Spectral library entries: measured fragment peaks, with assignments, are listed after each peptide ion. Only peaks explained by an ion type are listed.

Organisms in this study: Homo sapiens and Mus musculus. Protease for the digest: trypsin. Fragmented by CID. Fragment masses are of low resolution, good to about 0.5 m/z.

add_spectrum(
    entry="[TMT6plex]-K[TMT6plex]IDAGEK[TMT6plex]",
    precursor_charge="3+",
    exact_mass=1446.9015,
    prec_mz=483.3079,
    peakList={376.2: (8, "y1"), 408.3: (100, "b3^2"), 477.6: (11, "precursor-H2O^3"), 505.1: (3, "y2"), 536.9: (7, "b6^2"), 633.2: (28, "y4"), 634.4: (8, "y4 M+1"), 815.6: (2, "b3"), 861.4: (2, "y6")}
)
Chance of being right: 0.98